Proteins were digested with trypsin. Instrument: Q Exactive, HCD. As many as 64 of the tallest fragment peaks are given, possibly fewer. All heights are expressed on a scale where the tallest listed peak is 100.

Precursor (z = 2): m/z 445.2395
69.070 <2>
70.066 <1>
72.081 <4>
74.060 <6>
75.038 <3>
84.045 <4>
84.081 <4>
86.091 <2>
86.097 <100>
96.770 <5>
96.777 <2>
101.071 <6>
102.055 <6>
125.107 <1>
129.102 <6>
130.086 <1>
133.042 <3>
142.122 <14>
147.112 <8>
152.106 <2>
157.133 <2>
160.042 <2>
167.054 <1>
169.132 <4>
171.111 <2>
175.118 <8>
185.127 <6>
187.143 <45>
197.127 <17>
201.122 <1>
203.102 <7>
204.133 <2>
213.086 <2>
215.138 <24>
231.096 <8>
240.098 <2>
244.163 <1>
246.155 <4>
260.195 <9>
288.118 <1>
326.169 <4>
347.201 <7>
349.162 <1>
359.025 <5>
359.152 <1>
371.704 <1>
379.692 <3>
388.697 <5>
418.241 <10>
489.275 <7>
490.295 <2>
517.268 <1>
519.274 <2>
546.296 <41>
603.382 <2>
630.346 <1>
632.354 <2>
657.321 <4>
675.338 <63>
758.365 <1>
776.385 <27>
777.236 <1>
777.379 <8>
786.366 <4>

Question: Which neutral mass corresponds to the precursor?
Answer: 888.464 Da, where the mass equals 2 times (m/z − 1.00728).

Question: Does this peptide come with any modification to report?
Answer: No reportable modification.

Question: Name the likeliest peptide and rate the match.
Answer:
- ITEGAATAR: 0.99

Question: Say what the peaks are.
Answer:
* 175.118 = y1
* 246.155 = y2
* 347.201 = y3
* 418.241 = y4
* 489.275 = y5
* 546.296 = y6
* 675.338 = y7
* 776.385 = y8
* 388.697 = y8++
* 215.138 = b2
* 657.321 = y7-H2O
* 379.692 = y8-H2O++
* 197.127 = b2-H2O
* 326.169 = b3-H2O
* 187.143 = a2
* 203.102 = internal-TE-CO
* 213.086 = internal-TE-H2O
* 231.096 = internal-TE
* 288.118 = internal-TEG
* 359.152 = internal-TEGA
* 74.060 = imm. T
* 84.045 = imm. E-H2O
* 86.097 = imm. L/I
* 102.055 = imm. E

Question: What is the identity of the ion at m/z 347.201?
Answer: The ion at m/z 347.201 is y3, corresponding to the last 3 residues (TAR), charge 1+.